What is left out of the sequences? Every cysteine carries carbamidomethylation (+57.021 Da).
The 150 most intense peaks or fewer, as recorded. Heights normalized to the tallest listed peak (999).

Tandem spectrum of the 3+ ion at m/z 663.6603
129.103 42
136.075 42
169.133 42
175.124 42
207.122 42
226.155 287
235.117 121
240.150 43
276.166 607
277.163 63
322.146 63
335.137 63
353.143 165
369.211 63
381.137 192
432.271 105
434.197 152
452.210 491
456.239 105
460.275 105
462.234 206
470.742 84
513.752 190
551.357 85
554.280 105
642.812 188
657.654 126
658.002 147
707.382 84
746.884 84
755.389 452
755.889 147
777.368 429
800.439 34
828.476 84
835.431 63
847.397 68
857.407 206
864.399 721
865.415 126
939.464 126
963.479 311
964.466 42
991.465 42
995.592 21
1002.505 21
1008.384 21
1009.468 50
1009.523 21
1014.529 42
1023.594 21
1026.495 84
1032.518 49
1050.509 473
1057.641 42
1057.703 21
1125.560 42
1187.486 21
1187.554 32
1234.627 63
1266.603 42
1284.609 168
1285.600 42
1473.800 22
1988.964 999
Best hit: [Gln->pyro-Glu]-QDGPVPKPHSVSLSDADTR, probability 99%
PTMs: cyclisation to pyroglutamate on the N-terminus
Monoisotopic mass: 1987.9599 Da
Bonds covered: 10 of 18
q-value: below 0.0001
Neutral mass: 1987.959 Da
Fragment ions: 276.166 = y2, 462.234 = y4, 777.368 = y7, 864.399 = y8, 963.479 = y9, 1050.509 = y10, 1187.554 = y11, 1284.609 = y12, 642.812 = y12++, 755.389 = y14++, 381.137 = b4, 939.464 = b9, 1026.495 = b10, 513.752 = b10++, 1125.560 = b11, 857.407 = b17++, 1266.603 = y12-H2O, 746.884 = y14-NH3++, 1009.468 = b10-NH3, 554.280 = b11-H2O++, 353.143 = a4, 657.654 = precursor-H2O+++, 1988.964 = precursor, 207.122 = PH-CO internal, 226.155 = PK internal, 235.117 = PH internal, 755.889 = y14++ iso1

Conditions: The biological material was derived from Sus scrofa domesticus. Recorded for this sample: material: spermatozoa. The sample was digested using trypsin. Instrument: TripleTOF 5600.